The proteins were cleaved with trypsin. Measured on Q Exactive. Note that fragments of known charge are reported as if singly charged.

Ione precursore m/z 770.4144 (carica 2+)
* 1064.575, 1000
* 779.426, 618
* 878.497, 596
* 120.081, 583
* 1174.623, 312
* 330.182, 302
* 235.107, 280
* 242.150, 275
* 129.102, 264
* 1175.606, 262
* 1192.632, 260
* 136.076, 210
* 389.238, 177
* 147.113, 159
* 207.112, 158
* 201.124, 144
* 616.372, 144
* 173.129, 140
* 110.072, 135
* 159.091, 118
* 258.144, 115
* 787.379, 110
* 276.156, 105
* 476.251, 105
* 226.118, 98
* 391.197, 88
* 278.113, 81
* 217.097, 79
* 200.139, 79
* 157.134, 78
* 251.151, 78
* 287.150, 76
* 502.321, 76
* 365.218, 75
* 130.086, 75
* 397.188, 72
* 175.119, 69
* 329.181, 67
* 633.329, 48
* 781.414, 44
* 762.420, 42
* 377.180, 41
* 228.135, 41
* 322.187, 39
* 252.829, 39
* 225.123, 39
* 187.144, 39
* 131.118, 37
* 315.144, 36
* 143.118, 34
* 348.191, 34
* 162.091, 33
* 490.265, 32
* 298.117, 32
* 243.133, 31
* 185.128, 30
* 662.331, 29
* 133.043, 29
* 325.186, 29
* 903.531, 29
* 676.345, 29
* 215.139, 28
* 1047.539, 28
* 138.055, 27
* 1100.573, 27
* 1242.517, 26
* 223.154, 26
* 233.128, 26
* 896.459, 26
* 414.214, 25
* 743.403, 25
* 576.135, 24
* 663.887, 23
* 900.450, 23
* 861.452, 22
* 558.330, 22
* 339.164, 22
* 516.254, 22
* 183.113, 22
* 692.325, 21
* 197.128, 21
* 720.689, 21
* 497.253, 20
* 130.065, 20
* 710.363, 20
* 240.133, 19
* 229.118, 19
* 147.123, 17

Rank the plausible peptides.
FSIQWVYNILEK (99%)

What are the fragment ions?
147.113 (y(1)), 276.156 (y(2)), 389.238 (y(3)), 502.321 (y(4)), 616.372 (y(5)), 779.426 (y(6)), 878.497 (y(7)), 1064.575 (y(8)), 1192.632 (y(9)), 235.107 (b(2)), 348.191 (b(3)), 476.251 (b(4)), 662.331 (b(5)), 129.102 (y(1)-H2O), 130.086 (y(1)-NH3), 258.144 (y(2)-H2O), 1047.539 (y(8)-NH3), 1174.623 (y(9)-H2O), 1175.606 (y(9)-NH3), 217.097 (b(2)-H2O), 330.182 (b(3)-H2O), 207.112 (a(2)), 173.129 (int. SI-CO), 183.113 (int. SI-H2O), 200.139 (int. NI-CO), 201.124 (int. SI), 215.139 (int. LE-CO), 225.123 (int. LE-H2O), 228.135 (int. NI), 242.150 (int. IQ), 243.133 (int. LE), 278.113 (int. YN), 287.150 (int. QW-CO), 315.144 (int. QW), 329.181 (int. SIQ), 377.180 (int. VYN), 391.197 (int. YNI), 414.214 (int. QWV), 490.265 (int. VYNI), 120.081 (Imm-F), 136.076 (Imm-Y), 159.091 (Imm-W)

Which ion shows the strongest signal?
m/z 1064.575 is labelled y(8), which refers to the last 8 residues (WVYNILEK), charge 1+.

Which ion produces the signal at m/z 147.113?
Ion y(1) is the peak at m/z 147.113: the last residue (K), charge 1+.

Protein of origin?
m7GpppX diphosphatase (NEMVEDRAFT_v1g243106, A7S614), residues 148 to 159.

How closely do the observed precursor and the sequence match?
By calculation the m/z is 770.4139, which means an error of +0.6 ppm.